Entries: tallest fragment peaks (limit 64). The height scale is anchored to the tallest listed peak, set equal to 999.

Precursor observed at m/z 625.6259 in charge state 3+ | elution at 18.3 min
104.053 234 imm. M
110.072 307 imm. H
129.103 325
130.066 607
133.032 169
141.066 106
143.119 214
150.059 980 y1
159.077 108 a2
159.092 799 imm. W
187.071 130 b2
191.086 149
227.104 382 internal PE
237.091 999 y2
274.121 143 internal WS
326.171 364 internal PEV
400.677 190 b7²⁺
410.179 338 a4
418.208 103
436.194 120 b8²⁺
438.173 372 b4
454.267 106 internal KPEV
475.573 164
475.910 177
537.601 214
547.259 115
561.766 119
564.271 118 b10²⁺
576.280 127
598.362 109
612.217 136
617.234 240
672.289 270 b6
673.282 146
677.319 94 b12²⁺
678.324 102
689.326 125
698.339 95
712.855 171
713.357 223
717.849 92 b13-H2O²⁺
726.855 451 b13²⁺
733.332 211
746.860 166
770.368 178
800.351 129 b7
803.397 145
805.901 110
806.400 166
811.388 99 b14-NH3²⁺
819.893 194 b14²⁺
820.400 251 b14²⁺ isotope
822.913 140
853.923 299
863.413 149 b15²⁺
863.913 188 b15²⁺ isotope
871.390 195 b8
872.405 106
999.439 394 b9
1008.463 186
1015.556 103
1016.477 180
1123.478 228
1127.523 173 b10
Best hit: GENHPHQAQKPEVWSM
How sure: very strong, 99%
Alternative assignments: nothing close
Modifications: none | Molecular formula: C81H119N25O25S | Theoretical neutral mass: 1873.8530 Da | Share of listed intensity explained: 58% | Cleavages seen: 11 of 15 | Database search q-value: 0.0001 | Order taken from the database: G1-E2, N3-H4, P5-H6, P11-E12

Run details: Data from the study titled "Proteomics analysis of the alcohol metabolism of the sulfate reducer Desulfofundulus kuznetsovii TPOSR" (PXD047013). Sample origin: Desulfofundulus sp. TPOSR. Recorded for this sample: strain: TPOSR (DSM 110707); genome: GCF_011393055.1; material: cells; treatment: lactate (20 mM) as electron donor; time: mid-exponential phase. The protease used was trypsin. The peptide ions were fragmented by HCD; the mass spectrometer was Orbitrap Exploris 480.